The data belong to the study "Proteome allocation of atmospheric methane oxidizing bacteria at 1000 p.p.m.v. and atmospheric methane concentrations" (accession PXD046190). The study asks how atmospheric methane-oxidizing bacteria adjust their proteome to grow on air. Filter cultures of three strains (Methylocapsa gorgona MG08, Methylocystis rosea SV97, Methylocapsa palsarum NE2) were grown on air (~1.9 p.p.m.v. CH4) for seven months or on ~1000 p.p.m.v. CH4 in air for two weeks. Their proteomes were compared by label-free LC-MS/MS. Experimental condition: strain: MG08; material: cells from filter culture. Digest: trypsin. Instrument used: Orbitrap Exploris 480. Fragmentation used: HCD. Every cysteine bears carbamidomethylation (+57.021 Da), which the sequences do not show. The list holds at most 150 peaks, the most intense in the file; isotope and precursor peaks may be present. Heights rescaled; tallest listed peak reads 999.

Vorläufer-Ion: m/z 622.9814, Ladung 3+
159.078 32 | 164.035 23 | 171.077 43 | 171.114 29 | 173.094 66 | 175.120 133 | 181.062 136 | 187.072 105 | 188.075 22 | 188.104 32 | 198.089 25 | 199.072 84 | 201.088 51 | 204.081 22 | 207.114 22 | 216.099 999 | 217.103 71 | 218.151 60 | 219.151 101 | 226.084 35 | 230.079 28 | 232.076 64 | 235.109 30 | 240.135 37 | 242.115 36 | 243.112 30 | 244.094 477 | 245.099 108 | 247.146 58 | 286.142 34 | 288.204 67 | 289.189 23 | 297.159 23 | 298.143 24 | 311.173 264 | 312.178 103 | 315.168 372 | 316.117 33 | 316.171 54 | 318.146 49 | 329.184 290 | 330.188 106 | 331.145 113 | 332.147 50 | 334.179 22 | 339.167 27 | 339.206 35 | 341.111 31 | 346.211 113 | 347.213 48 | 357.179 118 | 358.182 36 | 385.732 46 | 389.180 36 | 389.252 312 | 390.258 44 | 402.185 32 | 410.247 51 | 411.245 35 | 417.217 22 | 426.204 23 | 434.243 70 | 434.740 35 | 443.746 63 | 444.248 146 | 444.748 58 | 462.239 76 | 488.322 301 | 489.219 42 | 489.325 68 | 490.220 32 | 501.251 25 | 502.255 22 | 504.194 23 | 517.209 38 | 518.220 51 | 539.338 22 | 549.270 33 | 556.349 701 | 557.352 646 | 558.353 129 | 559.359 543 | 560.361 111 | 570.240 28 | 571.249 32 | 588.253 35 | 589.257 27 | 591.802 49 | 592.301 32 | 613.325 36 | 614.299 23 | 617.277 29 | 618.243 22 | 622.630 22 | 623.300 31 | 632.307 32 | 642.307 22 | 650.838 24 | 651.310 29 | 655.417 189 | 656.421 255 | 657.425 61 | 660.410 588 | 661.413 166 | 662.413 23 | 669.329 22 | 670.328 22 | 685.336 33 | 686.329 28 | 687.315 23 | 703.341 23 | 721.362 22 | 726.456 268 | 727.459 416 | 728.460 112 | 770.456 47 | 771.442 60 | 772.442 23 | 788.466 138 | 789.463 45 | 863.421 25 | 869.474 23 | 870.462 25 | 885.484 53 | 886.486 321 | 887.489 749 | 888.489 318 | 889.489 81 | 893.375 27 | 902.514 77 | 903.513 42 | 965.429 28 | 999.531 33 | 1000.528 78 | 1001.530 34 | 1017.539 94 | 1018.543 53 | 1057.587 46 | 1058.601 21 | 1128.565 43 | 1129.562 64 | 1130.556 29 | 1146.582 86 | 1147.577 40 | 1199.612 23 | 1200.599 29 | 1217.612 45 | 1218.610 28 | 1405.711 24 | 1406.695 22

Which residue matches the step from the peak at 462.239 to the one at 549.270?
The gap comes to 87.031. The residue that fits is serine (S), residue mass 87.032.

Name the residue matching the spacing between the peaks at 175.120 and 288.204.
The residue matching the gap of 113.084 is leucine or isoleucine (L/I), residue mass 113.084.

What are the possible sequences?
SQVFSTAEDNQTAVTIR
Match confidence: secure, 99%

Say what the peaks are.
175.120 -> y1; 288.204 -> y2; 389.252 -> y3; 488.322 -> y4; 559.359 -> y5; 660.410 -> y6; 788.466 -> y7; 902.514 -> y8; 1017.539 -> y9; 1146.582 -> y10; 1217.612 -> y11; 1405.711 -> y13; 216.099 -> b2; 315.168 -> b3; 462.239 -> b4; 549.270 -> b5; 721.362 -> b7; 965.429 -> b9; 770.456 -> y7-H2O; 771.442 -> y7-NH3; 385.732 -> y7-H2O²⁺; 885.484 -> y8-NH3; 999.531 -> y9-H2O; 1128.565 -> y10-H2O; 1129.562 -> y10-NH3; 1199.612 -> y11-H2O; 1200.599 -> y11-NH3; 650.838 -> y12-H2O²⁺; 198.089 -> b2-H2O; 199.072 -> b2-NH3; 297.159 -> b3-H2O; 298.143 -> b3-NH3; 632.307 -> b6-H2O; 188.104 -> a2; 434.243 -> a4; 171.114 -> int(AV); 173.094 -> int(TA); 201.088 -> int(AE); 207.114 -> int(FS-CO); 219.151 -> int(VF-CO); 230.079 -> int(DN); 235.109 -> int(FS); 243.112 -> int(NQ); 247.146 -> int(VF); 316.117 -> int(AED); 334.179 -> int(VFS); 217.103 -> b2+i; 316.171 -> b3+i; 390.258 -> y3+i; 489.325 -> y4+i; 560.361 -> y5+i; 661.413 -> y6+i; 662.413 -> y6+2i; 772.442 -> y7-NH3+i; 789.463 -> y7+i; 903.513 -> y8+i; 1018.543 -> y9+i; 1130.556 -> y10-NH3+i; 1147.577 -> y10+i; 1218.610 -> y11+i